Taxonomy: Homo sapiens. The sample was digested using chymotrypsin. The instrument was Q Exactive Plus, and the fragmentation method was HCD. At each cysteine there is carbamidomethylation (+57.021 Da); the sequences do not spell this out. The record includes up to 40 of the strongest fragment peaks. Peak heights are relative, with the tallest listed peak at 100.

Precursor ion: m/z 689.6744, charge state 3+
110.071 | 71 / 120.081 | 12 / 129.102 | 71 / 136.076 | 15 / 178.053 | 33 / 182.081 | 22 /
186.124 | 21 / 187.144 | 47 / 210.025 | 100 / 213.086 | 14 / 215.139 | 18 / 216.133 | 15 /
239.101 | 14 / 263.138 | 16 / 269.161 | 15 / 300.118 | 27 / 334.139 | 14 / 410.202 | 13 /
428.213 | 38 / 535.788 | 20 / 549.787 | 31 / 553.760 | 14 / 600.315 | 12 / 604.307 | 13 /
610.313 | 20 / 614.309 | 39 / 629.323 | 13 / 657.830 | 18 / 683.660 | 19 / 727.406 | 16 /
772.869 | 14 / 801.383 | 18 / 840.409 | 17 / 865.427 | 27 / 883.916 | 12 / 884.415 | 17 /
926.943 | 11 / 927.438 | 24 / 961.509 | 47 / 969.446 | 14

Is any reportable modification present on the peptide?
No.

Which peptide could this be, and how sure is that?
{"TLAARVDSFHESTEGKVGY": "firm, 99%"}

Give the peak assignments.
110.071 [imm H] | 120.081 [imm F] | 136.076 [imm Y] | 182.081 [y1] | 186.124 [GK internal] | 187.144 [a2] | 215.139 [b2] | 239.101 [y2] | 549.787 [b10^2] | 553.760 [y10^2] | 614.309 [b11^2] | 657.830 [b12^2] | 727.406 [b7] | 772.869 [b14^2] | 801.383 [b15^2] | 840.409 [y8] | 865.427 [b16^2] | 926.943 [y17^2] | 927.438 [y17^2+i] | 961.509 [b9] | 969.446 [y9]

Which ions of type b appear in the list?
b2, b7, b9, b10, b11, b12, b14, b15 and b16.